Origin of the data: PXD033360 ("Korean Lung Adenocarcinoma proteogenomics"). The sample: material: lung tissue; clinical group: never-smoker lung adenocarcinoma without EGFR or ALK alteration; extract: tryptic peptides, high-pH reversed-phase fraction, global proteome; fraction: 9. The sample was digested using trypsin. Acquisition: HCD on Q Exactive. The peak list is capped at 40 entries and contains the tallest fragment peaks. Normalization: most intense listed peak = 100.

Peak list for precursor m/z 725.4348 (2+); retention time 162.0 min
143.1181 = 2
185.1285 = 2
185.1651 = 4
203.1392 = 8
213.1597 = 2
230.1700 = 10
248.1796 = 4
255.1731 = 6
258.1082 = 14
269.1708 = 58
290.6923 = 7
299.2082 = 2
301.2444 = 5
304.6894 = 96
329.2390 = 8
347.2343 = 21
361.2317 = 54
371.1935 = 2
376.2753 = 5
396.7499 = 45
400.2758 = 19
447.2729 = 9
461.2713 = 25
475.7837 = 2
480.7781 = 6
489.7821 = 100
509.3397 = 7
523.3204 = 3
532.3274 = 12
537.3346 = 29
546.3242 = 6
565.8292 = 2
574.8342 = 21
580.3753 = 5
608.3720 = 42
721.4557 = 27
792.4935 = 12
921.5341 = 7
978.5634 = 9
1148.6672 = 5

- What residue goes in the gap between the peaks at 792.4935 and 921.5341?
  The distance between the peaks is 129.0406, which fits the residue mass of glutamate (E), 129.0426.

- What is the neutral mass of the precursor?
  (m/z − 1.00728) × 2 = 1448.855 Da.

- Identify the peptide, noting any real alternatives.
  #1 [+229.1629]-VAHALAEGLGVIA (prob. 0.99)

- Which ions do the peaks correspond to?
  185.1285  y(2)-H2O
185.1651  internal-VI-CO
203.1392  y(2)
213.1597  internal-VI
230.1700  whole tag
258.1082  internal-AEG
301.2444  a(1)
329.2390  b(1)
371.1935  internal-LAEG
396.7499  b(6)^2
400.2758  b(2)
461.2713  b(7)^2
480.7781  b(8)-H2O^2
489.7821  b(8)^2
509.3397  a(3)
537.3346  b(3)
546.3242  b(9)^2
565.8292  b(10)-H2O^2
574.8342  b(10)^2
580.3753  a(4)
608.3720  b(4)
721.4557  b(5)
792.4935  b(6)
921.5341  b(7)
978.5634  b(8)
1148.6672  b(10)